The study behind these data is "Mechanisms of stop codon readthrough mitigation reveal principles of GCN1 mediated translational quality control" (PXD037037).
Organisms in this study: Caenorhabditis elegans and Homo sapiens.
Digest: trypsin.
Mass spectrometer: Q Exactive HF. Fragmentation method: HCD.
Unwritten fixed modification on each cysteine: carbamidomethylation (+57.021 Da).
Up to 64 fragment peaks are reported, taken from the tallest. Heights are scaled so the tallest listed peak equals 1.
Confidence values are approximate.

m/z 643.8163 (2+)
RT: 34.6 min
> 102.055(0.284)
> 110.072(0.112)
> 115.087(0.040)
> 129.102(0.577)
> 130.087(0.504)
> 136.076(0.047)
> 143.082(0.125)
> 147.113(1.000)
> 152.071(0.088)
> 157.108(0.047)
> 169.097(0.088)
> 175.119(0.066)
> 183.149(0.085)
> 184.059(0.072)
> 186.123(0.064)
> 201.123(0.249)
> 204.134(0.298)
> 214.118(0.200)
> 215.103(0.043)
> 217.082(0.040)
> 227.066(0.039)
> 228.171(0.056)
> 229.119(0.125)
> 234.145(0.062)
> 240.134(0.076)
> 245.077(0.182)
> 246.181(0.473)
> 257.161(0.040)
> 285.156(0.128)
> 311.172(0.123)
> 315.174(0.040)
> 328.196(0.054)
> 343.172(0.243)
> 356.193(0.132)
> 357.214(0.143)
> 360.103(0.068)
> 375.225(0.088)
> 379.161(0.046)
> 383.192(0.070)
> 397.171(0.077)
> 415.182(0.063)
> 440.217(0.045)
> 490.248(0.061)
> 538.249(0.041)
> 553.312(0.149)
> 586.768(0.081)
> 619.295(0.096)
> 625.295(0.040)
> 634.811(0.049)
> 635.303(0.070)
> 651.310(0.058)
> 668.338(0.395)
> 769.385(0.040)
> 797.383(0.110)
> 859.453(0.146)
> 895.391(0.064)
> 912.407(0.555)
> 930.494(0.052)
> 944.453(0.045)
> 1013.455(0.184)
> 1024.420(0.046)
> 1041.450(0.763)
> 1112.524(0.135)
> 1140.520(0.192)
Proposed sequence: RGEPLDEDEVK
Estimated confidence: very high, 99%
Monoisotopic mass: 1285.6150 Da; Precursor error: +2.4 ppm; Cleavages seen: 7 of 10; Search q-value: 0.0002; Observed mass: 1285.618 Da
Explained peaks:
  147.113 y1
  246.181 y2
  375.225 y3
  490.248 y4
  619.295 y5
  944.453 y8
  343.172 b3
  553.312 b5
  668.338 b6
  797.383 b7
  912.407 b8
  1041.450 b9
  1140.520 b10
  129.102 y1-H2O
  130.087 y1-NH3
  228.171 y2-H2O
  357.214 y3-H2O
  1112.524 y10-H2O
  651.310 b6-NH3
  1024.420 b9-NH3
  315.174 a3
  769.385 a7
  1013.455 a9
  634.811 prec-H2O++
  635.303 prec-NH3++
  201.123 int. LD-CO
  217.082 int. DE-CO
  227.066 int. DE-H2O
  229.119 int. LD
  245.077 int. DE
  360.103 int. DED
  102.055 E immonium